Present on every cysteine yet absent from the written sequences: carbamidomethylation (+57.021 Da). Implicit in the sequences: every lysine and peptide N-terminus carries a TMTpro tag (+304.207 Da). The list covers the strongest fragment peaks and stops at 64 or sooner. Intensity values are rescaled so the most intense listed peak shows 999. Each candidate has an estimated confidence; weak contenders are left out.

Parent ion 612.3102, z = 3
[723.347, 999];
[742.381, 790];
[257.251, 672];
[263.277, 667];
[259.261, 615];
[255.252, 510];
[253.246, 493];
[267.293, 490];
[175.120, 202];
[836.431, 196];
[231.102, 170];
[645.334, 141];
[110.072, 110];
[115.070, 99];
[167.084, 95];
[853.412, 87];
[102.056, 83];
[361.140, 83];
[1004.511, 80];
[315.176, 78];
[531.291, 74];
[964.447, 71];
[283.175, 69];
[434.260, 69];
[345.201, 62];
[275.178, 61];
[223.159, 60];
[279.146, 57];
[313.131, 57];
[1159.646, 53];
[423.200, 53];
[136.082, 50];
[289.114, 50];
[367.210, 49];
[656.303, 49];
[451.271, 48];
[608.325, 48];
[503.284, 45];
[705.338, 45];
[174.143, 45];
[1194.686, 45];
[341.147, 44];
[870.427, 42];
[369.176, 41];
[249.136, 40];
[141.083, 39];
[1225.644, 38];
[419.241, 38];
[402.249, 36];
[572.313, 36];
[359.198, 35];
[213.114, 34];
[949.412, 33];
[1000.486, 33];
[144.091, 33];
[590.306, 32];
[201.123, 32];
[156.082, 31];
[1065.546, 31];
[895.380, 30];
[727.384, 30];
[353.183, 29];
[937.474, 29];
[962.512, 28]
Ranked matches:
  ESSDLEQPNEVQR | 99%
Modifications: only the fixed ones | Monoisotopic mass: 1833.9029 Da | Bonds covered: 9 of 12 | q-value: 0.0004 | Precursor neutral mass: 1833.909 Da
Assigned peaks:
102.056,immonium E
175.120,y1
341.147,int. PNE
402.249,y3
434.260,b1
503.284,b2-H2O
531.291,y4
590.306,b3-H2O
608.325,b3
645.334,y5
705.338,b4-H2O
723.347,b4
742.381,y6
836.431,b5
853.412,y7-NH3

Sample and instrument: Biological source: Cricetulus griseus. Experimental condition: run type: fraction series; strain: CHO-K1 GS; material: cells; extract: tryptic peptides, high pH reversed-phase fraction; fraction: fraction 1. The proteins had been digested by trypsin. The measurements were made on timsTOF Pro.